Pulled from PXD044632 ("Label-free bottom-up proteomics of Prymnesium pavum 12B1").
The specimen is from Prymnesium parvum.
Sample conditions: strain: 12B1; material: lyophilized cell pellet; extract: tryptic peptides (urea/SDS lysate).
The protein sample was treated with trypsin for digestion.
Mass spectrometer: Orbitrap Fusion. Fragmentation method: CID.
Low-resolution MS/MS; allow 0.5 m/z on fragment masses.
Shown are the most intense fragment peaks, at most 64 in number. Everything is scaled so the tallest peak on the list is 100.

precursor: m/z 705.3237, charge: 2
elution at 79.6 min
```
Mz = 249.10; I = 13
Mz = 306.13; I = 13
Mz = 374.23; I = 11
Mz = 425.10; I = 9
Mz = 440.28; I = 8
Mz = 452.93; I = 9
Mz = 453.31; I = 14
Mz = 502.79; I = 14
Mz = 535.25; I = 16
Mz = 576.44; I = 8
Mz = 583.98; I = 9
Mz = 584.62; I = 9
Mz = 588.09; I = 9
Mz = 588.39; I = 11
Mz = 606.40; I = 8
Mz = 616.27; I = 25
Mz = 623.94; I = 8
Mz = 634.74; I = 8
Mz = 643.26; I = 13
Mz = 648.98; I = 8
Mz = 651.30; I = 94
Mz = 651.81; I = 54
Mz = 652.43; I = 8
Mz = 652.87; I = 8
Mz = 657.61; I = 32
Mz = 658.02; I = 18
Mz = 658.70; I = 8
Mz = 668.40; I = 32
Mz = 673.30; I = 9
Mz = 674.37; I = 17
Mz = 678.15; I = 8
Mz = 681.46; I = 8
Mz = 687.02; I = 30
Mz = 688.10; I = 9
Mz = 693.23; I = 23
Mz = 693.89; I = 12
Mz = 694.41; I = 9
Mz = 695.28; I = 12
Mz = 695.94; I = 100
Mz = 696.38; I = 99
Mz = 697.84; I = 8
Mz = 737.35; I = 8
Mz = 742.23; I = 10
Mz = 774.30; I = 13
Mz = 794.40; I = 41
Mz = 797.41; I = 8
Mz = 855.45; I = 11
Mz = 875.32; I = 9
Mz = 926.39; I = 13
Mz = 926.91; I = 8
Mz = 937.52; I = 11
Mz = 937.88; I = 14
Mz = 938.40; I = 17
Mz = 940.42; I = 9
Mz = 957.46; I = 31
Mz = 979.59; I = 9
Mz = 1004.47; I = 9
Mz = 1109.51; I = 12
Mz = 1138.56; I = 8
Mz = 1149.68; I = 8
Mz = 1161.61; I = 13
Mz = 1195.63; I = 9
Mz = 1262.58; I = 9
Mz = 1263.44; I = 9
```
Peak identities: 535.25 y5, 737.35 y7 +SD, 794.40 y8 +G, 957.46 y9 +Y, 1161.61 y11 +GF, 249.10 b2 +(-17.03)-QH, 306.13 b3 +G, 453.31 b4 +F, 616.27 b5 +Y, 673.30 b6 +G, 875.32 b8 +SD, 940.42 y9-NH3, 742.23 b7-H2O, 425.10 a4, 695.94 parent-H2O++
Matches:
- (-17.03)-QHGFYGSDGAFIK (prob. 0.99)
PTMs: cyclisation to pyroglutamate on the N-terminus
Molecular formula: C66H88N16O19
Calculated monoisotopic mass: 1408.6412 Da
Share of listed intensity explained: 29%
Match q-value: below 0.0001
Protein: Anoctamin transmembrane domain-containing protein (AB1Y20_013285, A0AB34INU6)
Residues: 381-393
Taxon: Prymnesium parvum
Order taken from the database: Q1-H2, S7-D8, G9-K13